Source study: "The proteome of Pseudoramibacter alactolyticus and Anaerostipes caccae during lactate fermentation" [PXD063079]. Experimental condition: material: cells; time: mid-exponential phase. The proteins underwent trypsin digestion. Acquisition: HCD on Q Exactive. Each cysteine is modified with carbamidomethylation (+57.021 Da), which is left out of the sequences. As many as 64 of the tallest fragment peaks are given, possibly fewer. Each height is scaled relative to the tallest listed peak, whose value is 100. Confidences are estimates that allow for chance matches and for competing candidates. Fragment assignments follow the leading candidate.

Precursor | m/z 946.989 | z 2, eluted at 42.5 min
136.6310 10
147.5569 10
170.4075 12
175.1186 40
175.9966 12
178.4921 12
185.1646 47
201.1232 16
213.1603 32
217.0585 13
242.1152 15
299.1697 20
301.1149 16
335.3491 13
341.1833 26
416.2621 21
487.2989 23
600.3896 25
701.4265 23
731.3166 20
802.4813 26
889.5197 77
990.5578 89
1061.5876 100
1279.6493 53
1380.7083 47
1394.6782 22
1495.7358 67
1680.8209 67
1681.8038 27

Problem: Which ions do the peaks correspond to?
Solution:
  175.1186 y1
  185.1646 a2
  213.1603 b2
  299.1697 LGGA internal
  301.1149 GGAD internal
  416.2621 y4
  487.2989 y5
  600.3896 y6
  701.4265 y7
  802.4813 y8
  889.5197 y9
  990.5578 y10
  1061.5876 y11
  1279.6493 y12
  1380.7083 y13
  1495.7358 y14
  1680.8209 y17

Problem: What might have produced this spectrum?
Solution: VLGGADTW[+31.9898]ATSTTLAGAIR
How sure: 90%
Could also be: none